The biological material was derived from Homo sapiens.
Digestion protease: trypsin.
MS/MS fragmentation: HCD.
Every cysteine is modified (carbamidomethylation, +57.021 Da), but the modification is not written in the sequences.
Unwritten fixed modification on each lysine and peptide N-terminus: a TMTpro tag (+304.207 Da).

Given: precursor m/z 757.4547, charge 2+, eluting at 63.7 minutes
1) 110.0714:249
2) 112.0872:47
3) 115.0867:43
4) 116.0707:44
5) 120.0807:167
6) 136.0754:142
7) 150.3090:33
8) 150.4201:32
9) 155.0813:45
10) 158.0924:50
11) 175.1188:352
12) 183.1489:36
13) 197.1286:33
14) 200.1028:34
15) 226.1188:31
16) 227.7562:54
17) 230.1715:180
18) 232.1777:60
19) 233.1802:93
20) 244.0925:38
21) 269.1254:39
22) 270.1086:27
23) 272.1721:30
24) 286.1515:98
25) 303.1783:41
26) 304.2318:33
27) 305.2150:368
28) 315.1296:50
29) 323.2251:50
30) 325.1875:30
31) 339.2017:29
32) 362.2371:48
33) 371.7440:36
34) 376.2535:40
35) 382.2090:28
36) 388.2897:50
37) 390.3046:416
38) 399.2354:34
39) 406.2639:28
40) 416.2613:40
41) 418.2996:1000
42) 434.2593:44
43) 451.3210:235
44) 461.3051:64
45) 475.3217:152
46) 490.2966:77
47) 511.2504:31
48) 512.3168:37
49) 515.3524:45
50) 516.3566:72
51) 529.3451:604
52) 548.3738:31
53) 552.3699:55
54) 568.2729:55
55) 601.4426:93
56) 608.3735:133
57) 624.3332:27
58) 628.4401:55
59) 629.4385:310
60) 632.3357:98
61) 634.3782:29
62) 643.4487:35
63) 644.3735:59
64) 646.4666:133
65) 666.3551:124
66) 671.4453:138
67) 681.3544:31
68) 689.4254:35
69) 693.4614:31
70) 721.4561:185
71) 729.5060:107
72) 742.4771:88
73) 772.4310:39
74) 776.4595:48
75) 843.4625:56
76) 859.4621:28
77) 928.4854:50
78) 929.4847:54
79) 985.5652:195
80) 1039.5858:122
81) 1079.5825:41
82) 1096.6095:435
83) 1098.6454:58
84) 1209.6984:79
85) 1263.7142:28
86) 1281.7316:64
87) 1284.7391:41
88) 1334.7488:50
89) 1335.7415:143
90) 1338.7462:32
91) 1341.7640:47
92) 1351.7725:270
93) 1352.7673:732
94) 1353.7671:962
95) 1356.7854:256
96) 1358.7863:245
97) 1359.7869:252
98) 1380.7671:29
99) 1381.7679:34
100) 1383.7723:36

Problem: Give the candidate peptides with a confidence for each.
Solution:
- IGPVAQDLLQR | 99%

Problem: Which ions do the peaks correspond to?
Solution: y1 at 175.1188 | y2 at 303.1783 | y3 at 416.2613 | y4 at 529.3451 | y5 at 644.3735 | y6 at 772.4310 | y7 at 843.4625 | y9 at 1039.5858 | y10 at 1096.6095 | b1 at 418.2996 | b2 at 475.3217 | b4 at 671.4453 | b5 at 742.4771 | b7 at 985.5652 | b8 at 1098.6454 | y1-NH3 at 158.0924 | y2-NH3 at 286.1515 | y3-NH3 at 399.2354 | y4-NH3 at 512.3168 | y10-NH3 at 1079.5825 | a1 at 390.3046 | a4 at 643.4487 | int AQD at 315.1296 | int GPVA at 325.1875 | int PVAQD at 511.2504 | int PVAQDL at 624.3332 | imm. R-NH3 at 112.0872 | cleaved tag at 305.2150

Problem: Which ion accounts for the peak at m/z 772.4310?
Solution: At m/z 772.4310: y6, corresponding to the last 6 residues (QDLLQR), charge 1+.